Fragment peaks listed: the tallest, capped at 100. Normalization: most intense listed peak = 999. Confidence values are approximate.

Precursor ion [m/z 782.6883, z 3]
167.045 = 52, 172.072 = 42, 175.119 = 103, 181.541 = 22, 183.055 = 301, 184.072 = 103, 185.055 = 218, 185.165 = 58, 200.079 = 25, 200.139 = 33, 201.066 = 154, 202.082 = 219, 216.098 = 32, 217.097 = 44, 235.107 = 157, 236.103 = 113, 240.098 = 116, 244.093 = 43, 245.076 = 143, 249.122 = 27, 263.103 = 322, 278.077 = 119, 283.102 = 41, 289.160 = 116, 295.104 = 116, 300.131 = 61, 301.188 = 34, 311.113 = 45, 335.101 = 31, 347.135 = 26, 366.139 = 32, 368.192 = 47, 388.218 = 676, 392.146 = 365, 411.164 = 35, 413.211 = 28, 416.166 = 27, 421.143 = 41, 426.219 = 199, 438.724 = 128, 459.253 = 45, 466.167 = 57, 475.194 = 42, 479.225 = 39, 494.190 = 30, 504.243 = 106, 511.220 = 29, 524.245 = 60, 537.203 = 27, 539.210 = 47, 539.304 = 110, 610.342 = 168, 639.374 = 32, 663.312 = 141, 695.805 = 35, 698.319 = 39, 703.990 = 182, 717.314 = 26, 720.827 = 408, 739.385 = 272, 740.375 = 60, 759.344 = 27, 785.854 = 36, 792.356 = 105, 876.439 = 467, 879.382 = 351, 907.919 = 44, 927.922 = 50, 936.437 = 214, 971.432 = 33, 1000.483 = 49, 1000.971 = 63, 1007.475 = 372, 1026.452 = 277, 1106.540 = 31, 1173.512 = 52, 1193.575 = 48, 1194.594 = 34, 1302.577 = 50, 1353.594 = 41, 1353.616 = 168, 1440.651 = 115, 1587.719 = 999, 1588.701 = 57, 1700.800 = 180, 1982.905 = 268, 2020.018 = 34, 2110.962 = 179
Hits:
1. W[Dioxidation]QQGNIFSC[Carbamidomethyl]SVMHEALHNR	90%
Theoretical neutral mass: 2345.0430 Da; Precursor error: +0.0 ppm; Neutral mass: 2345.043 Da; Order taken from the database: W1-Q2
Fragment ions: 172.072 internal GN, 175.119 y1, 217.097 internal FS-H2O, 235.107 internal FS, 289.160 y2, 300.131 internal QGN, 335.101 internal SC[Carbamidomethyl]S, 347.135 b2, 413.211 internal QGNI, 426.219 y3, 438.724 y7 2+, 475.194 b3, 504.243 y8 2+, 539.304 y4, 610.342 y5, 720.827 y12 2+, 739.385 y6, 759.344 b6, 785.854 y13-NH3 2+, 876.439 y7, 907.919 y15 2+, 927.922 y16-NH3 2+, 936.437 y16 2+, 1000.483 y17 2+, 1007.475 y8, 1106.540 y9, 1193.575 y10, 1353.616 y11, 1440.651 y12, 1587.719 y13, 1700.800 y14, 1982.905 y17-NH3, 2110.962 y18-NH3

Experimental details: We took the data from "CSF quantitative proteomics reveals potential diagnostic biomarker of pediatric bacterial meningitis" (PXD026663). Origin (species): Homo sapiens. Conditions of this sample: material: cerebrospinal fluid. Protein digestion was performed with trypsin. Instrument | Q Exactive. The software merged each recognised isotope cluster into one peak at charge 1.